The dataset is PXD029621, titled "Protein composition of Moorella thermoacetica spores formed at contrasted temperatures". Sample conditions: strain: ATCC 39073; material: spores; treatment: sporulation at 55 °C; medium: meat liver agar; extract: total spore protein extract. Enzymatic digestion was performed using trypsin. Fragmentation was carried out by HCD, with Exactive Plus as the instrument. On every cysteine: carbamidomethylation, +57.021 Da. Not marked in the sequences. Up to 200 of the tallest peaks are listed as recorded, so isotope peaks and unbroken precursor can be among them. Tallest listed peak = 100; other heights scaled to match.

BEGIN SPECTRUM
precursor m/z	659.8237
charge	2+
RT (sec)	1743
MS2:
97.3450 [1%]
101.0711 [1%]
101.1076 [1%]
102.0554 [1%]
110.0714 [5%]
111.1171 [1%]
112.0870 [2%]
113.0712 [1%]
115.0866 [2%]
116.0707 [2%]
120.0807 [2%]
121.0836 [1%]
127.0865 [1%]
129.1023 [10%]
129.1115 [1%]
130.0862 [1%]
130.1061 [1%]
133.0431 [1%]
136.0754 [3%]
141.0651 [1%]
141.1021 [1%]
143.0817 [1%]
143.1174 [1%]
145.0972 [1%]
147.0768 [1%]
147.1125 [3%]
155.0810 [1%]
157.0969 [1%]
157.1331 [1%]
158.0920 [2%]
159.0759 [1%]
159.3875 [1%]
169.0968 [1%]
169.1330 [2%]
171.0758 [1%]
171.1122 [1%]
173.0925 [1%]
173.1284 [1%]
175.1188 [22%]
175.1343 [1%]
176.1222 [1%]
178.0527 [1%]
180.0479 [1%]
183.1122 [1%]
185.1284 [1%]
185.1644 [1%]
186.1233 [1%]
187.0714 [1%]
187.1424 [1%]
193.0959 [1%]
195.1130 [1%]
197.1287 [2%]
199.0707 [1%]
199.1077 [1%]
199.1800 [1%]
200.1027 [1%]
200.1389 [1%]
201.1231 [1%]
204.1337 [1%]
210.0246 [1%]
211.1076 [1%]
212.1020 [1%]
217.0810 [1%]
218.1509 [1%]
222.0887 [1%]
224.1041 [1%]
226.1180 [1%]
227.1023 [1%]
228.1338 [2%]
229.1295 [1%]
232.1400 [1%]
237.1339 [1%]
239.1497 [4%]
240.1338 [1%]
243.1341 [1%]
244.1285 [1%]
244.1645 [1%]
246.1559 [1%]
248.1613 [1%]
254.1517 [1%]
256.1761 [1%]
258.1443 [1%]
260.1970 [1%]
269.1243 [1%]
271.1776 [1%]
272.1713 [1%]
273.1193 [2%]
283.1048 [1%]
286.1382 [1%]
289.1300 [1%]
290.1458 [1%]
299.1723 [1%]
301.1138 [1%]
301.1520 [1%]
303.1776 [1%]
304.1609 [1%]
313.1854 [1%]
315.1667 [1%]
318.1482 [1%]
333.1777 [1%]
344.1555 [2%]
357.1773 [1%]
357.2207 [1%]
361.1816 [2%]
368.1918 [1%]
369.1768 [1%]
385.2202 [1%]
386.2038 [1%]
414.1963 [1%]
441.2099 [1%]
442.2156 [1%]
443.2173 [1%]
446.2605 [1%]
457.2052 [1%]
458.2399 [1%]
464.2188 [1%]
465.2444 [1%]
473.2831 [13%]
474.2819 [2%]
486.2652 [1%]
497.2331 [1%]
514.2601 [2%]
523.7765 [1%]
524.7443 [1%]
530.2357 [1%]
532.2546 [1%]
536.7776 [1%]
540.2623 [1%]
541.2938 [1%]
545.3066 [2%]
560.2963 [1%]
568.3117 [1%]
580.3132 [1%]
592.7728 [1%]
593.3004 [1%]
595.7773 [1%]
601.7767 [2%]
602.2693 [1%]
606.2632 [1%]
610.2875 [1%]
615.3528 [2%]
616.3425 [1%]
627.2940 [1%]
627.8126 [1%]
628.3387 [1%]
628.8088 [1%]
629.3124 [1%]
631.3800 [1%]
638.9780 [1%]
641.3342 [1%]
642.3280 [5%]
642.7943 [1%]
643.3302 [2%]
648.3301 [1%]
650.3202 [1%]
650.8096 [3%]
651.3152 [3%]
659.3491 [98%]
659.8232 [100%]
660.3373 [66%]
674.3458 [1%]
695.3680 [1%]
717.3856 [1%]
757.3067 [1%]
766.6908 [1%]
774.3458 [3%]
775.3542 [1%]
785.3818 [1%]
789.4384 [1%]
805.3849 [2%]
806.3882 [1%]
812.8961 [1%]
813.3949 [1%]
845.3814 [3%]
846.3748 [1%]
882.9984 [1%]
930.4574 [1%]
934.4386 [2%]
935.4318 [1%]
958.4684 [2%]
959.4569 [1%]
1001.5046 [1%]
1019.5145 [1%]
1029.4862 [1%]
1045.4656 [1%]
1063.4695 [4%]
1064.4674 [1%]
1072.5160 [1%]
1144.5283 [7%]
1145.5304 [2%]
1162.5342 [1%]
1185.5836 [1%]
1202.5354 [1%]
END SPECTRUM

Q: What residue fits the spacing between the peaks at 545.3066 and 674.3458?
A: A residue mass of 129.0426, that of glutamate (E), matches the observed gap of 129.0392.

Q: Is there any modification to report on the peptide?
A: Nope.

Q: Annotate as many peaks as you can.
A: 175.1188 (y1), 290.1458 (y2), 361.1816 (y3), 545.3066 (y5), 674.3458 (y6), 805.3849 (y7), 934.4386 (y8), 1063.4695 (y9), 610.2875 (y10++), 256.1761 (b2), 385.2202 (b3), 514.2601 (b4), 774.3458 (b6), 845.3814 (b7), 958.4684 (b8), 1144.5283 (b10), 158.0920 (y1-NH3), 273.1193 (y2-NH3), 344.1555 (y3-NH3), 1045.4656 (y9-H2O), 1202.5354 (y10-NH3), 601.7767 (y10-NH3++), 239.1497 (b2-NH3), 368.1918 (b3-NH3), 497.2331 (b4-NH3), 627.2940 (b5-H2O), 757.3067 (b6-NH3), 357.2207 (a3), 486.2652 (a4), 650.8096 (precursor-H2O++), 659.8232 (precursor++), 157.1331 (internal AI-CO), 159.0759 (internal AD-CO), 185.1284 (internal AI), 187.0714 (internal AD), 102.0554 (immonium E), 112.0870 (immonium R-NH3), 176.1222 (y1 isotope), 651.3152 (precursor-H2O++ isotope), 775.3542 (b6 isotope), 806.3882 (y7 isotope), 1064.4674 (y9 isotope), 1145.5304 (b10 isotope)

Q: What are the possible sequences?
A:
1. VREEMEAIADR (prob. 0.99)

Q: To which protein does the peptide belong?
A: Uncharacterized protein (Moth_0729, Q2RKJ2), residues 218 to 228 (shared; other genes: 1).